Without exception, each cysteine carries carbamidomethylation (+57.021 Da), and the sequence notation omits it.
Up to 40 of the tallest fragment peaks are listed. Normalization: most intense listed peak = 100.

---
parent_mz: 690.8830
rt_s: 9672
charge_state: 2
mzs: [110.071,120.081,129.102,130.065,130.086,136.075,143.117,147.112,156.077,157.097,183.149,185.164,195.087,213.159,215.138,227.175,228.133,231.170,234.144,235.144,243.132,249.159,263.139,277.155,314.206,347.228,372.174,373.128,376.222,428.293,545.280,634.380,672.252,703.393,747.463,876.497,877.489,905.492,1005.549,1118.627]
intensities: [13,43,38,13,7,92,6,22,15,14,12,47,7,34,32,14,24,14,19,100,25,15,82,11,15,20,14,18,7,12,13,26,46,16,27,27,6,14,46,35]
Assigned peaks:
mz,ion
147.112,y1
234.144,y2
347.228,y3
634.380,y6
747.463,y7
876.497,y8
1005.549,y9
1118.627,y10
263.139,b2
376.222,b3
129.102,y1-H2O
130.086,y1-NH3
235.144,a2
215.138,LE-CO internal
227.175,II internal
243.132,LE internal
249.159,YL-CO internal
277.155,YL internal
314.206,SII internal
372.174,LEE internal
136.075,immonium Y
Leading candidate: VYLEEISSIISK
Assignment confidence: 99%
Modifications: none; Bonds covered: 8 of 11; Taxon: Homo sapiens; Measured neutral mass: 1379.751 Da

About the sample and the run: The sample analysed here came from Homo sapiens. Experimental condition: strain: K562; treatment: none (nuclear proteome); extract: nuclear extract, FASP digest; method: label-free, SAX fractionation; fraction: SAX pH 5. Peptide fragmentation: HCD.